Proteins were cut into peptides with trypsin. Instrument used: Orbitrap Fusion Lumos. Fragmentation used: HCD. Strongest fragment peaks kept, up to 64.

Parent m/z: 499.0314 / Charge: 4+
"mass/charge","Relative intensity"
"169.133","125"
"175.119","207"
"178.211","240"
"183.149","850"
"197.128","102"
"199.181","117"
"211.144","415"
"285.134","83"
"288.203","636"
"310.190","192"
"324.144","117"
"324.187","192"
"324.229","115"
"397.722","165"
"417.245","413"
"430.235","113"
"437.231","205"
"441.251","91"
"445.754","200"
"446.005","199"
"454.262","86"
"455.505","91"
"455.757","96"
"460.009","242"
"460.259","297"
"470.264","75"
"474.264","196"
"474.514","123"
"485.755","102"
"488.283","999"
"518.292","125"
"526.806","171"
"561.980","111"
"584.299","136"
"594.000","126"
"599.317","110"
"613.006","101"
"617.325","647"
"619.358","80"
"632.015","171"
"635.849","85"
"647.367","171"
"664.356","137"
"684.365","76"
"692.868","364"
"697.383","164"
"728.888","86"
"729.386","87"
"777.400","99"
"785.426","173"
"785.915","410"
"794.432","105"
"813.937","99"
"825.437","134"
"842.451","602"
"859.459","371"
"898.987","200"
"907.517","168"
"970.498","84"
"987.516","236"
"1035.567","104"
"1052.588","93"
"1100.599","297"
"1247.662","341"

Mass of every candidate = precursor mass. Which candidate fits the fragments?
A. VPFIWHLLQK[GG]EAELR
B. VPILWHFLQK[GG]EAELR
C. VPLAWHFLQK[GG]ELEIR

Chosen: B (VPILWHFLQK[GG]EAELR). Number of matched b and y ions: 12 for A, 16 for B and 8 for C.

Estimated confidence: 99%
Peak annotations:
175.119  y1
288.203  y2
417.245  y3
488.283  y4
617.325  y5
859.459  y6
430.235  y6^2+
987.516  y7
1100.599  y8
1247.662  y9
692.868  y10^2+
785.915  y11^2+
842.451  y12^2+
898.987  y13^2+
632.015  y14^3+
474.264  y14^4+
197.128  b2
599.317  y5-H2O
970.498  y7-NH3
485.755  y7-NH3^2+
777.400  y11-NH3^2+
169.133  a2
183.149  internal PI-CO
211.144  internal PI
285.134  internal HF
324.144  internal WH
324.229  internal PIL
437.231  internal LWH
584.299  internal LWHF
647.367  internal PILWH
794.432  internal PILWHF
474.514  y14^4+ 13C